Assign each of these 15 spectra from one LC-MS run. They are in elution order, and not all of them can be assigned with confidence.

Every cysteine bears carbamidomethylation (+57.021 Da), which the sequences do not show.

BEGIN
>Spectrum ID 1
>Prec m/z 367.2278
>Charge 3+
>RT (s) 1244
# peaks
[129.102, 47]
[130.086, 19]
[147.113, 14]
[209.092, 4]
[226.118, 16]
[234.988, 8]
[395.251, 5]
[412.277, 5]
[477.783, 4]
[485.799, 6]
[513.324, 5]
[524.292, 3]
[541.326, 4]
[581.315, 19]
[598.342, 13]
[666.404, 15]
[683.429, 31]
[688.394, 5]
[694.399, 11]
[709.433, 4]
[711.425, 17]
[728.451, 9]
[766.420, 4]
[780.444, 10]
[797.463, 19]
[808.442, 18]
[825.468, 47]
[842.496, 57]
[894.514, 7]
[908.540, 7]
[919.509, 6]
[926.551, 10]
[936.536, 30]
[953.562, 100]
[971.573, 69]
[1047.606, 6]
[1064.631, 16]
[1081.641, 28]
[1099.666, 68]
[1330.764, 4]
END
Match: RVREGINKK - very high, 99%
Assigned peaks: 147.113 -> y1; 688.394 -> y6; 412.277 -> b3; 598.342 -> b5; 711.425 -> b6; 825.468 -> b7; 953.562 -> b8; 129.102 -> y1-H2O; 130.086 -> y1-NH3; 395.251 -> b3-NH3; 524.292 -> b4-NH3; 581.315 -> b5-NH3; 694.399 -> b6-NH3; 808.442 -> b7-NH3; 936.536 -> b8-NH3; 683.429 -> a6; 1099.666 -> prec

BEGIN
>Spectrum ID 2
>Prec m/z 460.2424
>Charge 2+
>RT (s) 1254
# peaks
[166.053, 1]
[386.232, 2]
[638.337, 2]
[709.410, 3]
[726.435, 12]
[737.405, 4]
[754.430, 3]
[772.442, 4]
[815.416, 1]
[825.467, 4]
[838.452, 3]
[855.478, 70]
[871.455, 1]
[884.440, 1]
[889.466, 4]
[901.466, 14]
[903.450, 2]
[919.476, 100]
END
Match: SPRRGTVM(ox) - low, 60% / anything else - low, 40%
Assigned peaks: 166.053 -> y1; 754.430 -> b7; 815.416 -> y7-NH3; 638.337 -> b6-NH3; 737.405 -> b7-NH3; 726.435 -> a7; 919.476 -> prec

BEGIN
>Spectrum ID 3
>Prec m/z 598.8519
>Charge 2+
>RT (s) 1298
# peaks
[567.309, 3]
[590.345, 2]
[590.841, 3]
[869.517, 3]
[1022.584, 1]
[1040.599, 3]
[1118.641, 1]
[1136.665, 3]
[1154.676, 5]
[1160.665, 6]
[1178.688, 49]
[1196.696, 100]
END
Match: IVDERRRPR - high, 90%
Assigned peaks: 869.517 -> y6; 1022.584 -> b8; 590.345 -> prec-NH3(2+); 1196.696 -> prec

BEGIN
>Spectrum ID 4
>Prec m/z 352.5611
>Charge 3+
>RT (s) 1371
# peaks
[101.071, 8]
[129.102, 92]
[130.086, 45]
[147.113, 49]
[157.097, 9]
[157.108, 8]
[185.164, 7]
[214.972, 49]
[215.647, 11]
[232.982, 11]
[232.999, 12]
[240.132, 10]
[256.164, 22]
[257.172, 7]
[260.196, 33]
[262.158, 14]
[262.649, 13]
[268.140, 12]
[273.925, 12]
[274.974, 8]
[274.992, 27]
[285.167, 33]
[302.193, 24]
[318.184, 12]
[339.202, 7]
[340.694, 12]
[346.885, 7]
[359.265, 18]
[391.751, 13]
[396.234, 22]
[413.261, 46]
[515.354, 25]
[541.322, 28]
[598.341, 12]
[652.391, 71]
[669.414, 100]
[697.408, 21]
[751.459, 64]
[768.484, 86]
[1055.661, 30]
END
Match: RQKQGVVLK - very high, 99%
Assigned peaks: 147.113 -> y1; 260.196 -> y2; 359.265 -> y3; 515.354 -> y5; 285.167 -> b2; 413.261 -> b3; 541.322 -> b4; 598.341 -> b5; 697.408 -> b6; 129.102 -> y1-H2O; 130.086 -> y1-NH3; 268.140 -> b2-NH3; 396.234 -> b3-NH3; 262.158 -> b4-H2O(2+); 262.649 -> b4-NH3(2+); 340.694 -> b6-NH3(2+); 257.172 -> a2; 669.414 -> a6; 346.885 -> prec-NH3(3+); 1055.661 -> prec; 256.164 -> int(GVV); 101.071 -> immonium Q

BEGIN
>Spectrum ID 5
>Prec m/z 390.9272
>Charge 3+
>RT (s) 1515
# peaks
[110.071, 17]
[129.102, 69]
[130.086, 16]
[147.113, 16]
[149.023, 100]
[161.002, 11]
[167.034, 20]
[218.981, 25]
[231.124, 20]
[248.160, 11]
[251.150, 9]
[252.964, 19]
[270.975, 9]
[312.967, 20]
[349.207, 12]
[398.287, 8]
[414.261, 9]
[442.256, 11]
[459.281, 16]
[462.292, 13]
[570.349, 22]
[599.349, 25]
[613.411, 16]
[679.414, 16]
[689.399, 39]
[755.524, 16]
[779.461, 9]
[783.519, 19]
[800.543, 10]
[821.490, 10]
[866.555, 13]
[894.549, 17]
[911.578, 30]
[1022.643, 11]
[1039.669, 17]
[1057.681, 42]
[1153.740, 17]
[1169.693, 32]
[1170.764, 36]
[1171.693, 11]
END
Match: RIKSKGLQKL - high, 90%
Assigned peaks: 398.287 -> b3; 613.411 -> b5; 783.519 -> b7; 911.578 -> b8; 1039.669 -> b9; 894.549 -> b8-NH3; 1022.643 -> b9-NH3; 755.524 -> a7; 1170.764 -> prec

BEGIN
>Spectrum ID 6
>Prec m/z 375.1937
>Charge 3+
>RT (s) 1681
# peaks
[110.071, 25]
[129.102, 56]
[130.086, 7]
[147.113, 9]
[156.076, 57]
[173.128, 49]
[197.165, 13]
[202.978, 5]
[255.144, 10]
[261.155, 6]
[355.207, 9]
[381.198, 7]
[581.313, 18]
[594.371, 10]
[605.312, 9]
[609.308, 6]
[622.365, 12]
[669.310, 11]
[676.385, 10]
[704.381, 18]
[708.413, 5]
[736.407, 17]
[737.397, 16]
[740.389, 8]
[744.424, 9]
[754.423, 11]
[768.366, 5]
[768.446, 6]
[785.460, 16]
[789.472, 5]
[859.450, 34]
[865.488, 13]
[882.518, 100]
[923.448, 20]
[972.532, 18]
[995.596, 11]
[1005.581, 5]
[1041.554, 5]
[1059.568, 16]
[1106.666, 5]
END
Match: SLDRHM(ox)LVH - very high, 99%
Assigned peaks: 156.076 -> y1; 255.144 -> y2; 923.448 -> y7; 609.308 -> b5; 744.424 -> y6-CH4SO; 859.450 -> y7-CH4SO; 972.532 -> y8-CH4SO; 173.128 -> a2; 581.313 -> a5; 110.071 -> immonium H

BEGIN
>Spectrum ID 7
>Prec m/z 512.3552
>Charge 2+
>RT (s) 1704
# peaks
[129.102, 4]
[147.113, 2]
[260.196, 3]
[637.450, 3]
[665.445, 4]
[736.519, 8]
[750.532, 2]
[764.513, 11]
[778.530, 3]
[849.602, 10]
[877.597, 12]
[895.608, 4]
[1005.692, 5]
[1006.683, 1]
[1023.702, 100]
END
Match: AVRKPIVLK - high, 90%
Assigned peaks: 147.113 -> y1; 260.196 -> y2; 665.445 -> b6; 764.513 -> b7; 877.597 -> b8; 129.102 -> y1-H2O; 637.450 -> a6; 736.519 -> a7; 849.602 -> a8; 1023.702 -> prec

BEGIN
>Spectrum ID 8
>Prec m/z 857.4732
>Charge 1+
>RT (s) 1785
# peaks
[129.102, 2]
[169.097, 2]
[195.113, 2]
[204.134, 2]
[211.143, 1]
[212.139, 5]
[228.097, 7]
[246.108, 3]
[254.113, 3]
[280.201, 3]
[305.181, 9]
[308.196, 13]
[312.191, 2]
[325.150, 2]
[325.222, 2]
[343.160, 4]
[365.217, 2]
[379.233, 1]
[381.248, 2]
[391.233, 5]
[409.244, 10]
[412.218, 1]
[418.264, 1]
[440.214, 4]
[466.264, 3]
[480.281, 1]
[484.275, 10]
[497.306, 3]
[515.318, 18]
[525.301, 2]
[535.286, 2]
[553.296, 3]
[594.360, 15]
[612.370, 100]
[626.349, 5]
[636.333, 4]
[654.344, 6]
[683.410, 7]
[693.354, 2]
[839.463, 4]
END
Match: SSAPPLTGK - very high, 99%
Assigned peaks: 204.134 -> y2; 305.181 -> y3; 418.264 -> y4; 515.318 -> y5; 612.370 -> y6; 683.410 -> y7; 246.108 -> b3; 343.160 -> b4; 440.214 -> b5; 553.296 -> b6; 654.344 -> b7; 129.102 -> y1-H2O; 497.306 -> y5-H2O; 594.360 -> y6-H2O; 325.150 -> b4-H2O; 535.286 -> b6-H2O; 636.333 -> b7-H2O; 693.354 -> b8-H2O; 412.218 -> a5; 525.301 -> a6; 626.349 -> a7; 839.463 -> prec-H2O; 169.097 -> int(AP); 195.113 -> int(PP); 211.143 -> int(PL); 308.196 -> int(PPL); 312.191 -> int(PLT); 379.233 -> int(APPL); 409.244 -> int(PPLT); 466.264 -> int(PPLTG)

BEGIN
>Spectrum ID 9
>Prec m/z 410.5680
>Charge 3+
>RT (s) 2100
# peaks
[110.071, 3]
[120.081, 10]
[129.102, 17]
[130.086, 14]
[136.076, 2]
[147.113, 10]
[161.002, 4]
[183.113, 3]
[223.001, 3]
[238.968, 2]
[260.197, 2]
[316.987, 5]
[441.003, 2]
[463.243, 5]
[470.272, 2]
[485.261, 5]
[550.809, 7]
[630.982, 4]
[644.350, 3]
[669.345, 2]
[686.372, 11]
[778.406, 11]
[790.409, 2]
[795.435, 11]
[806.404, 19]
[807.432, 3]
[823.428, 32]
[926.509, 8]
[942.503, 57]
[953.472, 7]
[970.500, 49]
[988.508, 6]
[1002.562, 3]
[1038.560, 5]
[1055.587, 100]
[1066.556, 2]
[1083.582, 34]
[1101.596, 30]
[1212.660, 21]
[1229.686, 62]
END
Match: (pyro)-QVYRRHFLK - very high, 99%
Assigned peaks: 147.113 -> y1; 260.197 -> y2; 686.372 -> b5; 823.428 -> b6; 970.500 -> b7; 1083.582 -> b8; 129.102 -> y1-H2O; 130.086 -> y1-NH3; 1002.562 -> y7-NH3; 669.345 -> b5-NH3; 806.404 -> b6-NH3; 953.472 -> b7-NH3; 1066.556 -> b8-NH3; 183.113 -> a2; 795.435 -> a6; 942.503 -> a7; 1055.587 -> a8; 1229.686 -> prec; 110.071 -> immonium H; 120.081 -> immonium F; 136.076 -> immonium Y

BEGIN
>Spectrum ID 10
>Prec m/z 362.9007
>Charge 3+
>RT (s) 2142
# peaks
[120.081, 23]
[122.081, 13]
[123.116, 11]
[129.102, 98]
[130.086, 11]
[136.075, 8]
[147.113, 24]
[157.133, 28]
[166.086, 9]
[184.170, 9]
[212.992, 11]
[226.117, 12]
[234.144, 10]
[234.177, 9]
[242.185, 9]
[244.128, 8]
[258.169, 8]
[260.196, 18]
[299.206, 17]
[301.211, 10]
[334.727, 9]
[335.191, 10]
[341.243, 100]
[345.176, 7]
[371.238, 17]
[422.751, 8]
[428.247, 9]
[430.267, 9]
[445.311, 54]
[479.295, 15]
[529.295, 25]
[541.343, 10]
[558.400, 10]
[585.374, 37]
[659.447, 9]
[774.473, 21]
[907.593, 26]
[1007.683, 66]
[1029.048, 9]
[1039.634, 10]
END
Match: ALKDTIGKLK - very high, 99%
Assigned peaks: 147.113 -> y1; 260.196 -> y2; 445.311 -> y4; 558.400 -> y5; 659.447 -> y6; 774.473 -> y7; 428.247 -> b4; 529.295 -> b5; 129.102 -> y1-H2O; 130.086 -> y1-NH3; 242.185 -> y2-H2O; 157.133 -> a2; 299.206 -> int(IGK); 345.176 -> int(KDT)

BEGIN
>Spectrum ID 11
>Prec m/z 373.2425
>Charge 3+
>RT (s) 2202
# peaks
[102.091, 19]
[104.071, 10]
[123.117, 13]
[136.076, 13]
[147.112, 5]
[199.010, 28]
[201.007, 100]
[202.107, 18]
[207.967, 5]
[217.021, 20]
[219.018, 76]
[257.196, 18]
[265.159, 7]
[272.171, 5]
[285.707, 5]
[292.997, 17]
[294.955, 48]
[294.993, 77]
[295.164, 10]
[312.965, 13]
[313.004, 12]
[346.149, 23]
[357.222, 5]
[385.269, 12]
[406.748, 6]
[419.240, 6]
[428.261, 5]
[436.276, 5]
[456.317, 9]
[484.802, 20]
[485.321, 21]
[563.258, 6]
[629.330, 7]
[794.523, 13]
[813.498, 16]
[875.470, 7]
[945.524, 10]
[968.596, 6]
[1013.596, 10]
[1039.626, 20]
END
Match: RLSKILM(ox)IK - high, 90%
Assigned peaks: 147.112 -> y1; 357.222 -> b3; 485.321 -> b4; 456.317 -> y4-CH4SO; 794.523 -> b7-CH4SO

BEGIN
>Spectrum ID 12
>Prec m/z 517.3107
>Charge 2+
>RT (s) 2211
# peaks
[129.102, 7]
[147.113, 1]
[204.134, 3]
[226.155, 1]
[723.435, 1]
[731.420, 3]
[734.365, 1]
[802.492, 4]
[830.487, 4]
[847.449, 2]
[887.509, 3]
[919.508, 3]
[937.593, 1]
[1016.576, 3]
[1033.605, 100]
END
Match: RVIFTGGVGK - high, 90%
Assigned peaks: 147.113 -> y1; 204.134 -> y2; 731.420 -> b7; 830.487 -> b8; 887.509 -> b9; 129.102 -> y1-H2O; 802.492 -> a8

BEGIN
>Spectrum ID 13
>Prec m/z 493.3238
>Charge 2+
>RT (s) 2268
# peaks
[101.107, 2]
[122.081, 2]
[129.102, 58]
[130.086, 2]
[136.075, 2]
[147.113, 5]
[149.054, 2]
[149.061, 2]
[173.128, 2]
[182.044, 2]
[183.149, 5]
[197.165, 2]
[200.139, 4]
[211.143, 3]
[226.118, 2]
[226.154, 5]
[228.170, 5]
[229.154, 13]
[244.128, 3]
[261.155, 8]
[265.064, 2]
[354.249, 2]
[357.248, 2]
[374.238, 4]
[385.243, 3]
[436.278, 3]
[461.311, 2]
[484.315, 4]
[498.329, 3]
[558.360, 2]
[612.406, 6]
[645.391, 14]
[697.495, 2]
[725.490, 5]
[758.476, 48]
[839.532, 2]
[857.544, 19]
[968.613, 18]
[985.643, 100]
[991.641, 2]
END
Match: KVLSAIINK - very high, 99%
Assigned peaks: 147.113 -> y1; 261.155 -> y2; 374.238 -> y3; 558.360 -> y5; 645.391 -> y6; 758.476 -> y7; 857.544 -> y8; 228.170 -> b2; 612.406 -> b6; 725.490 -> b7; 839.532 -> b8; 129.102 -> y1-H2O; 130.086 -> y1-NH3; 244.128 -> y2-NH3; 211.143 -> b2-NH3; 101.107 -> a1; 697.495 -> a7; 484.315 -> prec-H2O(2+); 985.643 -> prec; 385.243 -> int(LSAI)

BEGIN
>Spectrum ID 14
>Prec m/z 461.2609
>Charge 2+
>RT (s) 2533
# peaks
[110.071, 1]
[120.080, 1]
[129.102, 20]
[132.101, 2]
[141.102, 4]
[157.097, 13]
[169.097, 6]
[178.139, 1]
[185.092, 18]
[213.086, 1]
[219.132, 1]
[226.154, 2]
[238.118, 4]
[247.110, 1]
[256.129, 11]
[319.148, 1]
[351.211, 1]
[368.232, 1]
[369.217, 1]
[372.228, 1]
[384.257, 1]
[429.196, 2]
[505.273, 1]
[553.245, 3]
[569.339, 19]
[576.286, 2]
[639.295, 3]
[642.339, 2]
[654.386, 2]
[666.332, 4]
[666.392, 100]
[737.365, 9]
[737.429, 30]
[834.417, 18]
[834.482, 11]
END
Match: SPAPPRPSL - moderate, 65% / SPAPPSRPL - very low, 30%
More than one sequence is compatible with the scan.
Assigned peaks for the first candidate: 132.101 -> y1; 219.132 -> y2; 569.339 -> y5; 666.392 -> y6; 737.429 -> y7; 369.217 -> y7(2+); 834.482 -> y8; 185.092 -> b2; 256.129 -> b3; 238.118 -> b3-H2O; 157.097 -> a2; 141.102 -> int(PA-CO); 169.097 -> int(PA); 351.211 -> int(PPR)

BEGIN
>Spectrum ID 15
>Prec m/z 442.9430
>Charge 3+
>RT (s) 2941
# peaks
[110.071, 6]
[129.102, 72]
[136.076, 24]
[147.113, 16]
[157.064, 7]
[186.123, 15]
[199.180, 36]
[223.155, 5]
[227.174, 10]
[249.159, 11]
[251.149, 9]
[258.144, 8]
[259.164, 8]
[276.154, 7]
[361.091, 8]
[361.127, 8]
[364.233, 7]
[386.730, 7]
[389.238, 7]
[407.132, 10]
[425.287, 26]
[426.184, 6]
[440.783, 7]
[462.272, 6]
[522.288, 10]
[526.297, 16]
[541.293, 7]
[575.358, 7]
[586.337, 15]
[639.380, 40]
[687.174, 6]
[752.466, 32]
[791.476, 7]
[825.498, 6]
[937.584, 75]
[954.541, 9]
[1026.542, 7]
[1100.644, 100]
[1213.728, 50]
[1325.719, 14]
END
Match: ILYGKIIHLEK - very high, 99%
Assigned peaks: 147.113 -> y1; 276.154 -> y2; 389.238 -> y3; 526.297 -> y4; 639.380 -> y5; 752.466 -> y6; 440.783 -> y7(2+); 937.584 -> y8; 1100.644 -> y9; 1213.728 -> y10; 227.174 -> b2; 575.358 -> b5; 129.102 -> y1-H2O; 258.144 -> y2-H2O; 199.180 -> a2; 186.123 -> int(GK); 223.155 -> int(IH-CO); 251.149 -> int(IH); 364.233 -> int(IIH); 462.272 -> int(LYGK); 110.071 -> immonium H; 136.076 -> immonium Y

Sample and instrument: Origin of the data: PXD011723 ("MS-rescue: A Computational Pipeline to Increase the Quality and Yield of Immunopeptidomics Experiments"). Organism of origin: Homo sapiens. Detergent lysis, W6/32 anti-HLA class I immunoprecipitation, acid elution, reversed-phase prefractionation pooled into two fractions (odd/even), nano-UPLC-MS/MS on Orbitrap Fusion Lumos, unspecific cleavage, label-free. The analysis was done without digesting the sample with a protease. Data acquired on Orbitrap Fusion Lumos.